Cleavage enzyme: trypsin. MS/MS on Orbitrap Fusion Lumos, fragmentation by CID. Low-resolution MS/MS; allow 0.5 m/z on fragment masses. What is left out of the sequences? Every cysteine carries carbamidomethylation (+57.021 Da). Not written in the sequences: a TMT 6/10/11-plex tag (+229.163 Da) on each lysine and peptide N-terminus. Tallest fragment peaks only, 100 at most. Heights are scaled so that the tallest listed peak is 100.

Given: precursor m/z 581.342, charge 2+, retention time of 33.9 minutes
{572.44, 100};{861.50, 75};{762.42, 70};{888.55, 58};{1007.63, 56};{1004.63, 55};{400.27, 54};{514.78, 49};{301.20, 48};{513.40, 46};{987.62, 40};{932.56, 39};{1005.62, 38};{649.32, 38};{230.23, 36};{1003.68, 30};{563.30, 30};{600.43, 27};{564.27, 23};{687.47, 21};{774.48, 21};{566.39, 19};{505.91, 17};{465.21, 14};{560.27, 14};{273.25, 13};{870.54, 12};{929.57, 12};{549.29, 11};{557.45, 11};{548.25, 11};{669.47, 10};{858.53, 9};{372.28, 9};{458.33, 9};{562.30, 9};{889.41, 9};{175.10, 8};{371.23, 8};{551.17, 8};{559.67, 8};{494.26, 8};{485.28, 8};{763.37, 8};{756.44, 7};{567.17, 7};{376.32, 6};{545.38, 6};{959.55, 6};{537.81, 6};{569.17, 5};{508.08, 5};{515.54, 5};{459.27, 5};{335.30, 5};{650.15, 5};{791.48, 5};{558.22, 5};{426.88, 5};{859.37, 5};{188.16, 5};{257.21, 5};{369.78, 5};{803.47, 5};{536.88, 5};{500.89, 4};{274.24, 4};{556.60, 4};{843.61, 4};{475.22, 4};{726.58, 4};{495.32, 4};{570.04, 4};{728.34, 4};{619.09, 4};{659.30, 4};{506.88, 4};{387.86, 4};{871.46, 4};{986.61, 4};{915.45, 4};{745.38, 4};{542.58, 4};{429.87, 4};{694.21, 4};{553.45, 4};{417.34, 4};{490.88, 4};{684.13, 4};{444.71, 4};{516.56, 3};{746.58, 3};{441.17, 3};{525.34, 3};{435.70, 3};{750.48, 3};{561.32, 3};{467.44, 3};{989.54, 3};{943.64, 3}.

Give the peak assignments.
175.10,y1+
257.21,y2-NH3+
273.25,a1+
274.24,y2+
301.20,b1+
371.23,y3-NH3+
372.28,a2+
400.27,b2+
458.33,y4-NH3+
475.22,y4+
513.40,b3+
562.30,y5+
572.44,p-H2O++
600.43,b4+
649.32,y6+
650.15,y6+ isotope
669.47,b5-H2O+
687.47,b5+
745.38,y7-NH3+
756.44,b6-H2O+
762.42,y7+
763.37,y7+ isotope
774.48,b6+
861.50,y8+
870.54,b7-H2O+
888.55,b7+
889.41,b7+ isotope
959.55,a8+
987.62,b8+

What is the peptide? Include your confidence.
{"AVLSSSNVR": 0.99}

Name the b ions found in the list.
b1, b2, b3, b4, b5, b6, b7 and b8.

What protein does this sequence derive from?
RNA-binding protein 10 (RBM10, P98175), residues 324 to 332.

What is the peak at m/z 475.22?
m/z 475.22 is due to y4+, that is, the last 4 residues (SNVR), charge 1+.

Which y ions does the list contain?
y1, y2, y4, y5, y6, y7 and y8.